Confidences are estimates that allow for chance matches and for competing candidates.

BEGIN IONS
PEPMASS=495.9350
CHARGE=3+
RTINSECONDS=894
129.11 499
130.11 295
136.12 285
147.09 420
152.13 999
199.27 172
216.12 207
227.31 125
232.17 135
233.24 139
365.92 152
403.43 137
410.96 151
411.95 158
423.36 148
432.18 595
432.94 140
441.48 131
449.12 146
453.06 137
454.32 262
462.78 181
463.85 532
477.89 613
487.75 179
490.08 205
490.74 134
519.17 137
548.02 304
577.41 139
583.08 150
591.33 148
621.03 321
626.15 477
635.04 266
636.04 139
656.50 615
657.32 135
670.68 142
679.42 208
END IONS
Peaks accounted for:
* 129.11 = a1 or y1-H2O
* 147.09 = y1
* 449.12 = y5
* 462.78 = b7 2+
* 490.08 = precursor-H2O 3+
* 519.17 = b8 2+
* 548.02 = b9 2+
* 591.33 = b10 2+
* 635.04 = b11 2+
* 670.68 = b12 2+
Rank 1: RFTRPEHLGSSAK [0.98]
Mods: none
Elemental formula: C64H104N22O19
Monoisotopic mass: 1484.7848 Da
Precursor error: -1.1 ppm

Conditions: The specimen is from Homo sapiens. Sample details: run type: fraction series; strain: HCCLM3; material: cultured cells; health: hepatocellular carcinoma; medium: DMEM with 10% fetal bovine serum; extract: whole-cell lysate tryptic peptides, high-pH reversed-phase fractionated; fraction: 5. The peptides result from digestion with trypsin. Instrument and fragmentation method: Q Exactive HF, HCD. MS2 resolution: low (0.5 m/z tolerance).